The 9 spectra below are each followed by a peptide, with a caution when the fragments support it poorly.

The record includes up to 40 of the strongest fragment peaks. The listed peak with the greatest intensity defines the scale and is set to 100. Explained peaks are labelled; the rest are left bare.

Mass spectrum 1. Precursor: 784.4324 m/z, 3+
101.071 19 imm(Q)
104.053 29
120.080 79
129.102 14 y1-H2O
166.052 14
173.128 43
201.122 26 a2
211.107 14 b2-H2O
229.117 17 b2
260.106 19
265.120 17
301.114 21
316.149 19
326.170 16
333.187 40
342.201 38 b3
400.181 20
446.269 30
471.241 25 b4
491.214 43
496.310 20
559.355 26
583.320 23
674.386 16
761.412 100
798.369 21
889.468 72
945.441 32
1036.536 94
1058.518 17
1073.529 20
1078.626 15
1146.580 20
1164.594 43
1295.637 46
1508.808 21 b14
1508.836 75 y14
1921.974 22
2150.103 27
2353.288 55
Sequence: (ac)-SVIETATVPLAQQQADALLNVK (about even)

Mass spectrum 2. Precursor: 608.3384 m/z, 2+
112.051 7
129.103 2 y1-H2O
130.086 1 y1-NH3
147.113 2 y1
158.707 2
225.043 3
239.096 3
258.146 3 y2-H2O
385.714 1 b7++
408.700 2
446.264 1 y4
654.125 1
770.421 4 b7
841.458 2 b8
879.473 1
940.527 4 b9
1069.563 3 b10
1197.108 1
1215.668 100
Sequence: ARVTVQDAVEK (highly likely)
Formula: C51H90N16O18
Error: +0.3 ppm

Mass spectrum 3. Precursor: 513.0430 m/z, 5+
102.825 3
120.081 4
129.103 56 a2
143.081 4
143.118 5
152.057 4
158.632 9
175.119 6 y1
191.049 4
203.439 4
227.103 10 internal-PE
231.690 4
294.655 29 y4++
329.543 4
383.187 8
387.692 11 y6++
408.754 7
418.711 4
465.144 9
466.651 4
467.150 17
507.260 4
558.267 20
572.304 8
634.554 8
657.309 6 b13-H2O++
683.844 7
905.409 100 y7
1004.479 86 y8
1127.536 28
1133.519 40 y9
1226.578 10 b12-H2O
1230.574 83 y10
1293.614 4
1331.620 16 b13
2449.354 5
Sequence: GVSYHEAKAETASPEVMADC(cam)PRR (highly likely)
Formula: C106H169N33O37S2
Error: -0.5 ppm

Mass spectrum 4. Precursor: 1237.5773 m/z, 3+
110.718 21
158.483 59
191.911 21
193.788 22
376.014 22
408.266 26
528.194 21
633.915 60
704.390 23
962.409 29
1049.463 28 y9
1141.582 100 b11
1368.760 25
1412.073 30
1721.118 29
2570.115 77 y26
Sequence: SDNGASNLLRLPPASSSTTSGASNTSSTSQGDIMDQR (about even)

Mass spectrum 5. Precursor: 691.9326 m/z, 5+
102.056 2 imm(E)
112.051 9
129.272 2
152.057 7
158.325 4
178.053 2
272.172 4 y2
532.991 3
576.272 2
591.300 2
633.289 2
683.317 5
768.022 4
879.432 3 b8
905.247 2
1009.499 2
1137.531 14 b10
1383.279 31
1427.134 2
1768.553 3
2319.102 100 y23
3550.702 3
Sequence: DVRPPAGWEEPGASNNSGDNGSPKAPRPVDEPR (about even)

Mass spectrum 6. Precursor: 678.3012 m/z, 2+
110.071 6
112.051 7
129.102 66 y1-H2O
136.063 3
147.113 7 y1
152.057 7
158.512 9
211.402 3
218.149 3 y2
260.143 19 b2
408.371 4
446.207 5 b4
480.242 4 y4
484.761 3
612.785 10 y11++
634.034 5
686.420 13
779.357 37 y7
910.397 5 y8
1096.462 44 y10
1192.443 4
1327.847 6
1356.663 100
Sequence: MKGEMPSDFDAK (almost certain)
Formula: C57H90N14O20S2
Error: -1.4 ppm

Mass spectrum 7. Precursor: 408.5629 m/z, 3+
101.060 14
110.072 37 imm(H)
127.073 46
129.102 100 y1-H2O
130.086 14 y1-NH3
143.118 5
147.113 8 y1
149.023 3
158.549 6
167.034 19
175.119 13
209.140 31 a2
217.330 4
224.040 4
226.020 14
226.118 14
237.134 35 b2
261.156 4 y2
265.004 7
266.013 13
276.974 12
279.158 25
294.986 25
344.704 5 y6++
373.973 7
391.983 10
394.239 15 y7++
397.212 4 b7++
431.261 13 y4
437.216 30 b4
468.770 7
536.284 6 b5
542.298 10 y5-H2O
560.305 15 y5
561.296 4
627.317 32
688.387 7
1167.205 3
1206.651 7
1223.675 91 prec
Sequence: HVAEVKEGLNK (almost certain)
Formula: C53H90N16O17
Error: -0.1 ppm

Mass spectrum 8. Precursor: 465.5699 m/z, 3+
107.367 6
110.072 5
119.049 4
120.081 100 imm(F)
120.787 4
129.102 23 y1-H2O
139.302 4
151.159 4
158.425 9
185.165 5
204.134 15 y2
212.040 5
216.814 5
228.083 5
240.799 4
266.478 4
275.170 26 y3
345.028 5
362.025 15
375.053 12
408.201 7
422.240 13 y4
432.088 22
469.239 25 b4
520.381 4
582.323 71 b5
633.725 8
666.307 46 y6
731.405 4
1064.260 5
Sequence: KPQDLFDEFAGK (almost certain)
Formula: C64H95N15O20
Error: +0.1 ppm

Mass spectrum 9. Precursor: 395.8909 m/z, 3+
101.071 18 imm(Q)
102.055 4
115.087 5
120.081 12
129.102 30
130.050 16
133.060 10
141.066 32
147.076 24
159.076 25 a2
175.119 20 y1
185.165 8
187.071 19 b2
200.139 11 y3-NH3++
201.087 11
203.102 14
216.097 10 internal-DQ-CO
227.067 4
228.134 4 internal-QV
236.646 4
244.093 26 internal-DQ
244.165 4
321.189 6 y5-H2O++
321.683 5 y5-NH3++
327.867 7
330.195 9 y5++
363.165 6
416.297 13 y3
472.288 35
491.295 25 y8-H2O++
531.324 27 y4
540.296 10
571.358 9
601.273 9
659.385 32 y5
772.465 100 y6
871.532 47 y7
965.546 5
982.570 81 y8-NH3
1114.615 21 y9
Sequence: ADQVLQDKLR (almost certain)
Formula: C50H88N16O17
Error: -0.4 ppm

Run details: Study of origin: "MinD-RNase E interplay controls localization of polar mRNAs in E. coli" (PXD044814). The biological source of the sample is Escherichia coli. The proteins had been digested by trypsin. Measurements were performed with Q Exactive Plus as the instrument. Note that fragments of known charge are reported as if singly charged.